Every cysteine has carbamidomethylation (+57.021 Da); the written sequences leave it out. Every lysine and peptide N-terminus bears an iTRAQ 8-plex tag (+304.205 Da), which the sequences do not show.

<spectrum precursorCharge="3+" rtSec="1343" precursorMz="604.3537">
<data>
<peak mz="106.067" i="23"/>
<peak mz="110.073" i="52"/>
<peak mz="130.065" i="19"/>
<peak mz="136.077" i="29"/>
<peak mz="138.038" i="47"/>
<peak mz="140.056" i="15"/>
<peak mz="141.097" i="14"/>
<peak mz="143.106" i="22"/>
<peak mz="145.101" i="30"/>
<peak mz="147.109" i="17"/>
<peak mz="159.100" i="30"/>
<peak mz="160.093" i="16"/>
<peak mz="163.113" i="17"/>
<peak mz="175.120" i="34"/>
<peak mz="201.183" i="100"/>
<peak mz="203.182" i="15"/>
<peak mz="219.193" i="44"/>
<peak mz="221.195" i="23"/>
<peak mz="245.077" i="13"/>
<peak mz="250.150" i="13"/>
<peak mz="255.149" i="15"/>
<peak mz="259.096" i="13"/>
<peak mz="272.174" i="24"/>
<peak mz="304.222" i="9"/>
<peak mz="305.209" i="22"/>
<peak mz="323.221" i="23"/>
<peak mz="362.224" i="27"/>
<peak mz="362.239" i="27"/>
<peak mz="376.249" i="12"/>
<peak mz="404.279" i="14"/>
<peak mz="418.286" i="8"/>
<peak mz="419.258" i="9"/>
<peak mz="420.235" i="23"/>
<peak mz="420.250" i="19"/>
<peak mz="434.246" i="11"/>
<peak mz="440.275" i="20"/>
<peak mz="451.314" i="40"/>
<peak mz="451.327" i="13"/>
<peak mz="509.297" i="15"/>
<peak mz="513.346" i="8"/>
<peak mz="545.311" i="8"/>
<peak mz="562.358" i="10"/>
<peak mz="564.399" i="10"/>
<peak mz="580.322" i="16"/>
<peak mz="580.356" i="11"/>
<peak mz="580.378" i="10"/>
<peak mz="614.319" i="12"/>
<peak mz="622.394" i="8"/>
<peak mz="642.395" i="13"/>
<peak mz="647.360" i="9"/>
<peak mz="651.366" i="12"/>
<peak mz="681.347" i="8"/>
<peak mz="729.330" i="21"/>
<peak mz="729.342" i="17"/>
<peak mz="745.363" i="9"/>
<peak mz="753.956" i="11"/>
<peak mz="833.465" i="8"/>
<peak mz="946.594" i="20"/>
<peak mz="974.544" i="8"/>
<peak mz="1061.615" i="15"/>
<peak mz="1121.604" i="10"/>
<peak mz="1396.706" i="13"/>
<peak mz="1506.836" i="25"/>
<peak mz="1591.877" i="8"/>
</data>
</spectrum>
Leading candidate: FGAAVDELKPR - 0.90
PTMs: only the fixed ones; Elemental formula: C68[13C]14H135N21[15N]2O22; Theoretical neutral mass: 1810.0562 Da; Mass error: -9.4 ppm; Matched intensity: 13%; Bond coverage: 6 of 10
Fragment assignments:
| m/z | ion |
|---|---|
| 175.12 | y1 |
| 272.17 | y2 |
| 305.21 | tag ion |
| 946.59 | y5 |
| 509.30 | b2 |
| 255.15 | y2-NH3 |
| 1061.62 | y6 |
| 651.37 | b4 |

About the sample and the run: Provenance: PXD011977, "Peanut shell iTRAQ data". Species: Arachis hypogaea. Cleaved with trypsin. The instrument used was TripleTOF 5600.